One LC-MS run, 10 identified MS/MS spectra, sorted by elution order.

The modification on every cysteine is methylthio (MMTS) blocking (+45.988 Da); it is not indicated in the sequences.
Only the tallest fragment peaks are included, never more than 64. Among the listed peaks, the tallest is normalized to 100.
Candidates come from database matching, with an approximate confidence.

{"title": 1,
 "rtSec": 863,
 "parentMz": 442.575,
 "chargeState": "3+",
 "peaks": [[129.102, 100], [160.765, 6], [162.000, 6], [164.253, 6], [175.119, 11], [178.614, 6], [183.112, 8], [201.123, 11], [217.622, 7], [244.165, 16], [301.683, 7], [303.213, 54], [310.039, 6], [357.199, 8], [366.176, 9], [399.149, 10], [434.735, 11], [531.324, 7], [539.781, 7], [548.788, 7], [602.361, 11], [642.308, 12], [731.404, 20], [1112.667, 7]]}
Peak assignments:
| m/z | ion |
|---|---|
| 175.119 | y1 |
| 303.213 | y2 |
| 531.324 | y4 |
| 602.361 | y5 |
| 301.683 | y5²⁺ |
| 731.404 | y6 |
| 434.735 | y7²⁺ |
| 548.788 | y9²⁺ |
| 357.199 | y6-H2O²⁺ |
| 539.781 | y9-H2O²⁺ |
| 366.176 | EVH internal |
Putative IDs:
#1 TKEVHEALDKR (confidence 99%)
Share of listed intensity explained: 43% | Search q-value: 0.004 | Measured neutral mass: 1324.703 Da

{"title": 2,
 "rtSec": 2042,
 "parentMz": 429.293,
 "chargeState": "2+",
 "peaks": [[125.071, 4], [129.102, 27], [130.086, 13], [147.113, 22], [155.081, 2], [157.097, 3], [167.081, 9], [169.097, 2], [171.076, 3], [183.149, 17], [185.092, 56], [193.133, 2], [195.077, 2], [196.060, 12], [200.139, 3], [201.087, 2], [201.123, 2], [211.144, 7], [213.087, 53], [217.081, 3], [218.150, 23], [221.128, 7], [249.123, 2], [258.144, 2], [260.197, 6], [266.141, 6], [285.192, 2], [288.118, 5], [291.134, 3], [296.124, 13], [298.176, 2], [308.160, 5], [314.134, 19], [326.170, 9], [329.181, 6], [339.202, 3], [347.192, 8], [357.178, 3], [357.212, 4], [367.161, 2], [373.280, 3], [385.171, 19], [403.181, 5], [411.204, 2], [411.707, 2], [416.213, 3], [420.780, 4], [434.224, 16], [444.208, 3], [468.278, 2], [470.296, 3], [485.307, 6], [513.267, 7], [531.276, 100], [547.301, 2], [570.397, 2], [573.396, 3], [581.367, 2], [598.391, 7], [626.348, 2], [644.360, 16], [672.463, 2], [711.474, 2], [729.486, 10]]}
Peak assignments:
| m/z | ion |
|---|---|
| 147.113 | y1 |
| 260.197 | y2 |
| 373.280 | y3 |
| 573.396 | y5 |
| 672.463 | y6 |
| 729.486 | y7 |
| 285.192 | b3 |
| 485.307 | b5 |
| 598.391 | b6 |
| 711.474 | b7 |
| 129.102 | y1-H2O |
| 130.086 | y1-NH3 |
| 169.097 | b2-NH3 |
| 468.278 | b5-NH3 |
| 581.367 | b6-NH3 |
| 570.397 | a6 |
| 420.780 | precursor-NH3²⁺ |
Putative IDs:
#1 KGVTVILK (confidence 90%)
Share of listed intensity explained: 19% | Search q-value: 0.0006 | Measured neutral mass: 856.571 Da

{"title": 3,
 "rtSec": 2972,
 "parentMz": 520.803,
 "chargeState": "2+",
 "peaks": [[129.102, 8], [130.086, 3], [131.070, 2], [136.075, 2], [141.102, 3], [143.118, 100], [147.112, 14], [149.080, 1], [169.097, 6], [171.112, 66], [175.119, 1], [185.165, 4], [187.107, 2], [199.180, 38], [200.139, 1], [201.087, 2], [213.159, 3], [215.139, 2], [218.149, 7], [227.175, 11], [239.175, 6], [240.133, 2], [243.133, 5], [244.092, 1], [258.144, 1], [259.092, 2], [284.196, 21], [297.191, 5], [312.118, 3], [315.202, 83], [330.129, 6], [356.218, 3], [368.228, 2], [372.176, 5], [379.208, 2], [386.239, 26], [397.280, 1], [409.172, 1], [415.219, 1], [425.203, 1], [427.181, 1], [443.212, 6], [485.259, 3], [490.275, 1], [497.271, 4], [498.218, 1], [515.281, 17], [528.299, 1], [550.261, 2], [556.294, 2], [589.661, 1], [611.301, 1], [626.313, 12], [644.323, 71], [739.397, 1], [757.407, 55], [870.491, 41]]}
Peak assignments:
| m/z | ion |
|---|---|
| 147.112 | y1 |
| 218.149 | y2 |
| 315.202 | y3 |
| 386.239 | y4 |
| 515.281 | y5 |
| 258.144 | y5²⁺ |
| 644.323 | y6 |
| 757.407 | y7 |
| 379.208 | y7²⁺ |
| 870.491 | y8 |
| 171.112 | b2 |
| 284.196 | b3 |
| 397.280 | b4 |
| 129.102 | y1-H2O |
| 130.086 | y1-NH3 |
| 200.139 | y2-H2O |
| 297.191 | y3-H2O |
| 368.228 | y4-H2O |
| 497.271 | y5-H2O |
| 626.313 | y6-H2O |
| 739.397 | y7-H2O |
| 143.118 | a2 |
| 141.102 | AP-CO internal |
| 169.097 | AP internal |
| 185.165 | VL-CO internal |
| 199.180 | LI-CO internal |
| 201.087 | EA internal |
| 213.159 | VL internal |
| 215.139 | IE-CO internal |
| 227.175 | LI internal |
| 240.133 | APA internal |
| 243.133 | IE internal |
| 259.092 | EE internal |
| 312.118 | EEA-H2O internal |
| 330.129 | EEA internal |
| 356.218 | LIE internal |
| 372.176 | IEE internal |
| 427.181 | EEAP internal |
| 443.212 | IEEA internal |
| 485.259 | LIEE internal |
Putative IDs:
#1 AVLIEEAPAK (confidence 99%)
Share of listed intensity explained: 96% | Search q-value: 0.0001 | Measured neutral mass: 1039.591 Da

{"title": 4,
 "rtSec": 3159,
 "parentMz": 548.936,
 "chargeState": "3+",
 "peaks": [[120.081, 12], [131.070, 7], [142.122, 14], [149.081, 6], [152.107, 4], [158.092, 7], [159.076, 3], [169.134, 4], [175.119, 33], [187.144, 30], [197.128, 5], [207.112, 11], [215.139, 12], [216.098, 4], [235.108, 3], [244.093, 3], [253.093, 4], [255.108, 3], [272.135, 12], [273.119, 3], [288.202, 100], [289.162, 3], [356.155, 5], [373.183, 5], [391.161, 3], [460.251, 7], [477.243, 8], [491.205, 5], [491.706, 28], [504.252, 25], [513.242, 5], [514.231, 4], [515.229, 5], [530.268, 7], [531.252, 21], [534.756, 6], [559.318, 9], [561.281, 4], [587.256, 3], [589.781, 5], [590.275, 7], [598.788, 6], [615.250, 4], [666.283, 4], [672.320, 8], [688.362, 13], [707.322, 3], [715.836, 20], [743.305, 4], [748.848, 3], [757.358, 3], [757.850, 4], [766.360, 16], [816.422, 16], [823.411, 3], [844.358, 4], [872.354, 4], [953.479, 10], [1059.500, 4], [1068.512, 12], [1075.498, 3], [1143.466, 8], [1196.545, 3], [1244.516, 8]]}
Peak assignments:
| m/z | ion |
|---|---|
| 175.119 | y1 |
| 288.202 | y2 |
| 460.251 | y4 |
| 559.318 | y5 |
| 688.362 | y6 |
| 816.422 | y7 |
| 953.479 | y8 |
| 477.243 | y8²⁺ |
| 1068.512 | y9 |
| 534.756 | y9²⁺ |
| 598.788 | y10²⁺ |
| 672.320 | y11²⁺ |
| 715.836 | y12²⁺ |
| 766.360 | y13²⁺ |
| 215.139 | b2 |
| 158.092 | y1-NH3 |
| 589.781 | y10-H2O²⁺ |
| 590.275 | y10-NH3²⁺ |
| 707.322 | y12-NH3²⁺ |
| 757.358 | y13-H2O²⁺ |
| 757.850 | y13-NH3²⁺ |
| 197.128 | b2-H2O |
| 187.144 | a2 |
| 207.112 | SF-CO internal |
| 216.098 | QD-CO internal |
| 235.108 | SF internal |
| 244.093 | QD internal |
| 253.093 | DH internal |
| 391.161 | FQD internal |
| 120.081 | imm F |
Putative IDs:
#1 ITSFQDHQEVGDIR (confidence 99%)
Share of listed intensity explained: 63% | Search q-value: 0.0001 | Measured neutral mass: 1643.786 Da

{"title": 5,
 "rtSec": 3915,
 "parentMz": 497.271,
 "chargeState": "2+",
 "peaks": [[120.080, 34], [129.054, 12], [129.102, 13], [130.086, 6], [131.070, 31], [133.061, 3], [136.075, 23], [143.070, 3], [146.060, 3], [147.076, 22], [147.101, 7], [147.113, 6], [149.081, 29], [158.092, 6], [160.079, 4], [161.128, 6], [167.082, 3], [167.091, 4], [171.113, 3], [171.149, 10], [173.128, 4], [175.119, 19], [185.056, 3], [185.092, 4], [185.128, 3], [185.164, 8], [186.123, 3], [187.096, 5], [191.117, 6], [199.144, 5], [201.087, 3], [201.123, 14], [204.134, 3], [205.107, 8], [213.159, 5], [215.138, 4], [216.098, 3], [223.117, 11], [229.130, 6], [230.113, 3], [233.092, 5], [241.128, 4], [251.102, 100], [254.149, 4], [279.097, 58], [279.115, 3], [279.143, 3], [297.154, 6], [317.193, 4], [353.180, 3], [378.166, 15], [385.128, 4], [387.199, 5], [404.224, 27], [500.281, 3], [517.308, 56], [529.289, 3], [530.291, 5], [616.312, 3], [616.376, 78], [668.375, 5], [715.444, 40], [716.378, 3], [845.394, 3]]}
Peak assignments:
| m/z | ion |
|---|---|
| 175.119 | y1 |
| 317.193 | y3 |
| 404.224 | y4 |
| 517.308 | y5 |
| 616.376 | y6 |
| 715.444 | y7 |
| 279.097 | b2 |
| 378.166 | b3 |
| 158.092 | y1-NH3 |
| 229.130 | y2-NH3 |
| 387.199 | y4-NH3 |
| 500.281 | y5-NH3 |
| 251.102 | a2 |
| 171.149 | VV-CO internal |
| 173.128 | LS-CO internal |
| 185.164 | VL-CO internal |
| 199.144 | VV internal |
| 201.123 | LS internal |
| 213.159 | VL internal |
| 230.113 | SAA internal |
| 136.075 | imm Y |
Putative IDs:
#1 DYVVLSAAR (confidence 99%)
Share of listed intensity explained: 62% | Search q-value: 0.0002 | Measured neutral mass: 992.527 Da

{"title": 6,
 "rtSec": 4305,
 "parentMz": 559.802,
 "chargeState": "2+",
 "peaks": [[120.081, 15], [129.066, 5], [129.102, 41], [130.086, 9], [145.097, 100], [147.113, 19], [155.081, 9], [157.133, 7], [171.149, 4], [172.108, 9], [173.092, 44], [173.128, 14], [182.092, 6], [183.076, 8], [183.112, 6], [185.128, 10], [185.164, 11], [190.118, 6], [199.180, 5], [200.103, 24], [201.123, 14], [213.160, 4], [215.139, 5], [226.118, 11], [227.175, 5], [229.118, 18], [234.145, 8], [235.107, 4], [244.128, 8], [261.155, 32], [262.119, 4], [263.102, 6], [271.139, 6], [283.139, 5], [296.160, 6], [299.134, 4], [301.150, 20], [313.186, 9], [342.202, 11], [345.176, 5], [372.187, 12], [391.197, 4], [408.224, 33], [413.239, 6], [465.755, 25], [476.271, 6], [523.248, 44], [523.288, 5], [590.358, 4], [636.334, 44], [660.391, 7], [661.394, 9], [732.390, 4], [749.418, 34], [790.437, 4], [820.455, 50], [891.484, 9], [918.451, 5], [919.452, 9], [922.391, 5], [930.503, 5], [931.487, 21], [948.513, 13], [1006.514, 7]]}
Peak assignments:
| m/z | ion |
|---|---|
| 147.113 | y1 |
| 234.145 | y2 |
| 476.271 | y4 |
| 660.391 | y6 |
| 229.118 | b2 |
| 129.102 | y1-H2O |
| 130.086 | y1-NH3 |
| 345.176 | y3-H2O |
| 201.123 | a2 |
Putative IDs:
#1 LDTEALLESK (confidence 90%)
Share of listed intensity explained: 14% | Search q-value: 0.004 | Measured neutral mass: 1117.589 Da

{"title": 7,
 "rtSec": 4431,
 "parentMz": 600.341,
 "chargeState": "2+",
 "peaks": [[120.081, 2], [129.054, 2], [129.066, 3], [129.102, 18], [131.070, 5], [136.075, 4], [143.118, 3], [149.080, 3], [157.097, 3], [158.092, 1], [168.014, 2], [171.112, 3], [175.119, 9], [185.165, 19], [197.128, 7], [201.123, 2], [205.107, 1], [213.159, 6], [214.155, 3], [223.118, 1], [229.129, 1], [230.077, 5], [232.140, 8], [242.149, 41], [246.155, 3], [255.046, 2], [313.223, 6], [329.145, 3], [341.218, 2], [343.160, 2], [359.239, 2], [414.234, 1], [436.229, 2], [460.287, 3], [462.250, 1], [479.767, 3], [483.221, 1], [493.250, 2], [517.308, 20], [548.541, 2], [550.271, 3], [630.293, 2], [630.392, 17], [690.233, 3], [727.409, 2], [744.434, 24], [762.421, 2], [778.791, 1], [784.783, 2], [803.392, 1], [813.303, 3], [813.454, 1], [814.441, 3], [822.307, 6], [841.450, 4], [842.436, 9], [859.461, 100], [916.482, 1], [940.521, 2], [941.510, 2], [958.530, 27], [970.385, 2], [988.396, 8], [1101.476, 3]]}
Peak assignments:
| m/z | ion |
|---|---|
| 175.119 | y1 |
| 246.155 | y2 |
| 359.239 | y3 |
| 744.434 | y6 |
| 859.461 | y7 |
| 958.530 | y8 |
| 479.767 | y8²⁺ |
| 129.066 | b2 |
| 242.149 | b3 |
| 341.218 | b4 |
| 158.092 | y1-NH3 |
| 229.129 | y2-NH3 |
| 727.409 | y6-NH3 |
| 842.436 | y7-NH3 |
| 940.521 | y8-H2O |
| 941.510 | y8-NH3 |
| 214.155 | a3 |
| 313.223 | a4 |
| 143.118 | GI-CO internal |
| 171.112 | GI internal |
| 185.165 | IV-CO internal |
| 213.159 | IV internal |
Putative IDs:
#1 AGIVDEKQLAR (confidence 99%)
Share of listed intensity explained: 62% | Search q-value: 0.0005 | Measured neutral mass: 1198.667 Da

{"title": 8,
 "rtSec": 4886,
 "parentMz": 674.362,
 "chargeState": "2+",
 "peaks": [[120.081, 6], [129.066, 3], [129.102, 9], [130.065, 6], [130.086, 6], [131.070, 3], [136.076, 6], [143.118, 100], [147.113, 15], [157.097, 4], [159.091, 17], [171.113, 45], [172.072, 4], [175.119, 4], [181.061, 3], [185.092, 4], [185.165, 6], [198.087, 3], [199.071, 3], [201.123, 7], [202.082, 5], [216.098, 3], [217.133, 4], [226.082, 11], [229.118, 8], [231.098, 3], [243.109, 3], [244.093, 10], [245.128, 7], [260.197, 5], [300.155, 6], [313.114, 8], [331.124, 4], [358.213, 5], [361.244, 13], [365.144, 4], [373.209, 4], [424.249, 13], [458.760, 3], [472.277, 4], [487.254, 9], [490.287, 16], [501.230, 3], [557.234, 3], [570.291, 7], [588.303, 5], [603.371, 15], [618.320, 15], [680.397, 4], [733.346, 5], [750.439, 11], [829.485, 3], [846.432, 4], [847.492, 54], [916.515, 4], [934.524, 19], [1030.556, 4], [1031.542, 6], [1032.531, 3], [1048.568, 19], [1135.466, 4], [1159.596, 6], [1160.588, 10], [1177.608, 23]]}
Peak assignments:
| m/z | ion |
|---|---|
| 147.113 | y1 |
| 260.197 | y2 |
| 361.244 | y3 |
| 490.287 | y4 |
| 603.371 | y5 |
| 750.439 | y6 |
| 847.492 | y7 |
| 424.249 | y7²⁺ |
| 934.524 | y8 |
| 1048.568 | y9 |
| 1177.608 | y10 |
| 171.113 | b2 |
| 300.155 | b3 |
| 501.230 | b5 |
| 129.102 | y1-H2O |
| 130.086 | y1-NH3 |
| 472.277 | y4-H2O |
| 829.485 | y7-H2O |
| 916.515 | y8-H2O |
| 458.760 | y8-H2O²⁺ |
| 1030.556 | y9-H2O |
| 1031.542 | y9-NH3 |
| 1159.596 | y10-H2O |
| 1160.588 | y10-NH3 |
| 143.118 | a2 |
| 157.097 | SP-CO internal |
| 185.092 | SP internal |
| 201.123 | VE-CO internal |
| 202.082 | NS internal |
| 216.098 | EN-CO internal |
| 217.133 | PF-CO internal |
| 226.082 | EN-H2O internal |
| 229.118 | VE internal |
| 231.098 | ET internal |
| 244.093 | EN internal |
| 245.128 | PF internal |
| 313.114 | ENS-H2O internal |
| 331.124 | ENS internal |
| 358.213 | PFL internal |
| 487.254 | PFLE internal |
| 588.303 | PFLET internal |
| 120.081 | imm F |
Putative IDs:
#1 AVENSPFLETLK (confidence 99%)
Share of listed intensity explained: 82% | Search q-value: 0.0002 | Measured neutral mass: 1346.709 Da

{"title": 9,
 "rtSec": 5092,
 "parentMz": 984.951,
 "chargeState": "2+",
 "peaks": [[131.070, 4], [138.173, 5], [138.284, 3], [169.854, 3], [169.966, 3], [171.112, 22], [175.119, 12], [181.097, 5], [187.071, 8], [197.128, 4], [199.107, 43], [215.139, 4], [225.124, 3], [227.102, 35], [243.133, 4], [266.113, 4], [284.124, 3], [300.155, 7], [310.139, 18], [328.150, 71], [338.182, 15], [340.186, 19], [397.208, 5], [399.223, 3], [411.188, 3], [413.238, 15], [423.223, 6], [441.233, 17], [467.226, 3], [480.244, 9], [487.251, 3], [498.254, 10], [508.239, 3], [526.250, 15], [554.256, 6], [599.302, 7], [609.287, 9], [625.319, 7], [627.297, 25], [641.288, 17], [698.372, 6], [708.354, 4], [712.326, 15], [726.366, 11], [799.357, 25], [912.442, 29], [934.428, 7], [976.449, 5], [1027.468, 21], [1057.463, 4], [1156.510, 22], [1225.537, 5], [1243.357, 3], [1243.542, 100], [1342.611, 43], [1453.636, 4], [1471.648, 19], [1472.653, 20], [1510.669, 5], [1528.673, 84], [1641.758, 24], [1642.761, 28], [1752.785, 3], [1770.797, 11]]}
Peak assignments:
| m/z | ion |
|---|---|
| 175.119 | y1 |
| 338.182 | y2 |
| 467.226 | y3 |
| 554.256 | y4 |
| 641.288 | y5 |
| 712.326 | y6 |
| 799.357 | y7 |
| 912.442 | y8 |
| 1027.468 | y9 |
| 1156.510 | y10 |
| 1243.542 | y11 |
| 1342.611 | y12 |
| 1471.648 | y13 |
| 1528.673 | y14 |
| 1641.758 | y15 |
| 1770.797 | y16 |
| 934.428 | y17²⁺ |
| 199.107 | b2 |
| 328.150 | b3 |
| 441.233 | b4 |
| 498.254 | b5 |
| 627.297 | b6 |
| 726.366 | b7 |
| 1057.463 | b10 |
| 1225.537 | y11-H2O |
| 1453.636 | y13-H2O |
| 1510.669 | y14-H2O |
| 1752.785 | y16-H2O |
| 181.097 | b2-H2O |
| 310.139 | b3-H2O |
| 423.223 | b4-H2O |
| 480.244 | b5-H2O |
| 609.287 | b6-H2O |
| 708.354 | b7-H2O |
| 171.112 | a2 |
| 300.155 | a3 |
| 413.238 | a4 |
| 599.302 | a6 |
| 698.372 | a7 |
| 976.449 | precursor-NH3²⁺ |
| 187.071 | GE internal |
| 215.139 | EL-CO internal |
| 225.124 | EL-H2O internal |
| 227.102 | PE internal |
| 243.133 | EL internal |
| 340.186 | PEL internal |
| 397.208 | PELG internal |
| 399.223 | LGEV internal |
| 526.250 | PELGE internal |
| 625.319 | PELGEV internal |
| 1472.653 | y13+i |
| 1642.761 | y15+i |
Putative IDs:
#1 TPELGEVSEDLSASSEYR (confidence 99%)
Share of listed intensity explained: 96% | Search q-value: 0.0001 | Measured neutral mass: 1967.887 Da

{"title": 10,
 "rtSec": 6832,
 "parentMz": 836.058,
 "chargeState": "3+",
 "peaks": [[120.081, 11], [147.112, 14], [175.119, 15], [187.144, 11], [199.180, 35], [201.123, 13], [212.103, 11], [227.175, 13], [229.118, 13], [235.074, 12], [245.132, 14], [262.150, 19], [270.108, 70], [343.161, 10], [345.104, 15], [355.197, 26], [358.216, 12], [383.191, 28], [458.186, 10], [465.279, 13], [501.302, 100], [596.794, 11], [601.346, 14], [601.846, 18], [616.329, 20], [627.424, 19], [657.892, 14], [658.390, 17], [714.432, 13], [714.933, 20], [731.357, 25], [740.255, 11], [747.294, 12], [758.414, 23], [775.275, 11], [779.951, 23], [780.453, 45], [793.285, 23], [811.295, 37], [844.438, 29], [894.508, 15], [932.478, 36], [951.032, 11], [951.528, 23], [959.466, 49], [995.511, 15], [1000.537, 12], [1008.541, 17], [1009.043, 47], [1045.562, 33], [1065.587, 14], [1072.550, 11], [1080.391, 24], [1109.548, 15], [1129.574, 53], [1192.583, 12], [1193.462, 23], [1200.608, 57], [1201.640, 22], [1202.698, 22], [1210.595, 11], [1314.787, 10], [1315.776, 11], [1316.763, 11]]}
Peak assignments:
| m/z | ion |
|---|---|
| 147.112 | y1 |
| 501.302 | y5 |
| 616.329 | y6 |
| 731.357 | y7 |
| 844.438 | y8 |
| 959.466 | y9 |
| 1072.550 | y10 |
| 1129.574 | y11 |
| 1200.608 | y12 |
| 235.074 | b2 |
| 740.255 | b7 |
| 811.295 | b8 |
| 1080.391 | b11 |
| 747.294 | b8-CH4SO |
| 793.285 | b8-H2O |
| 270.108 | PGD internal |
| 355.197 | PSAV internal |
| 383.191 | PGDL internal |
Putative IDs:
#1 M[+15.9949]SEGSTMAPGDLIAGLDLDDPSAVK (confidence 90%)
#2 MSEGSTM[+15.9949]APGDLIAGLDLDDPSAVK (confidence 10%)
The doubt is over which residue is modified.
Share of listed intensity explained: 43% | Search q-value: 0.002 | Measured neutral mass: 2505.152 Da

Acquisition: The biological source of the sample is Marchantia polymorpha. Protease for the digest: trypsin. Instrument used: Orbitrap Exploris 480. Fragmentation used: HCD.